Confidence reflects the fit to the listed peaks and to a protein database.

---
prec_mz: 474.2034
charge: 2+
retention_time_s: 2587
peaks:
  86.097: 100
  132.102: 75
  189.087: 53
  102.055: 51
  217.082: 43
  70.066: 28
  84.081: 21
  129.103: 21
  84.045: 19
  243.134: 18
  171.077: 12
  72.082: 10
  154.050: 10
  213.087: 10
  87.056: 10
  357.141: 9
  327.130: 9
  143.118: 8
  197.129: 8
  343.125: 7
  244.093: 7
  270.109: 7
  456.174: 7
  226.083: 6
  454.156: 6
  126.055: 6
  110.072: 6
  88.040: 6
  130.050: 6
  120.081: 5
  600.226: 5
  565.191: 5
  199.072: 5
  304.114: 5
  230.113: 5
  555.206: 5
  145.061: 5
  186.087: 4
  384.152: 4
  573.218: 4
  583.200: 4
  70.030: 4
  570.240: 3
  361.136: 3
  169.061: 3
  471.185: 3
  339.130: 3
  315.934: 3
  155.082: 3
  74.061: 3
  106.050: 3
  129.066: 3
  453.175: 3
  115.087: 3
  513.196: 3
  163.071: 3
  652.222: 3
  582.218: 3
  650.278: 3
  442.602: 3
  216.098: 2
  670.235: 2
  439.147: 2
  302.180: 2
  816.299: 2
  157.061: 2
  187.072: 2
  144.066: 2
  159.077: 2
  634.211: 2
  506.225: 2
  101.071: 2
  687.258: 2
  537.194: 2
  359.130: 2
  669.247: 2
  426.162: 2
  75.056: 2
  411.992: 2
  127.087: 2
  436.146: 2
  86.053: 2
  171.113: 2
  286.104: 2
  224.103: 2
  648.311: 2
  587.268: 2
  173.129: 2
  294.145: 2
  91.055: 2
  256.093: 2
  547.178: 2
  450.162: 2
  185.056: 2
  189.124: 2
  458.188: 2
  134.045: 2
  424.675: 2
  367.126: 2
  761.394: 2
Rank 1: SESGPDNEL
Confidence: very strong
Mods: none
Monoisotopic mass: 946.3880 Da
Precursor error: +4.5 ppm
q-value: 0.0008
Source protein: E3 ubiquitin-protein ligase RNF135 (RNF135, Q8IUD6)
Residues: 159-167
Protein's organism: Homo sapiens
Fragment annotation:
- y1, 132.102
- y5, 587.268
- b2, 217.082
- b3, 304.114
- b4, 361.136
- b5, 458.188
- b6, 573.218
- b7, 687.258
- b8, 816.299
- y2-H2O, 243.134
- y5-NH3, 570.240
- b2-H2O, 199.072
- b3-H2O, 286.104
- b4-H2O, 343.125
- b6-H2O, 555.206
- b7-H2O, 669.247
- b7-NH3, 670.235
- a2, 189.087
- internal-GP-CO, 127.087
- internal-SG, 145.061
- internal-GP, 155.082
- internal-PD, 213.087
- internal-NE-CO, 216.098
- internal-NE-H2O, 226.083
- internal-NE, 244.093
- internal-GPD, 270.109
- internal-PDN, 327.130
- internal-SGPD, 357.141
- internal-GPDN, 384.152
- internal-PDNE, 456.174
- immonium P, 70.066
- immonium E-H2O, 84.045
- immonium L/I, 86.097
- immonium N, 87.056
- immonium D, 88.040
- immonium E, 102.055

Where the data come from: Sampled organism(s): Homo sapiens. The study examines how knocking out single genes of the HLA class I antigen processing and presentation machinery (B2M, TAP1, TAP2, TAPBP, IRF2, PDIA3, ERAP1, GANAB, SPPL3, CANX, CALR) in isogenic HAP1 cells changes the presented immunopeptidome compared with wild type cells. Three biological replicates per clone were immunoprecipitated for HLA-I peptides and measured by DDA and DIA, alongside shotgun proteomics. No protease digestion was performed before the peptides were measured. Instrument: Q Exactive HF, HCD.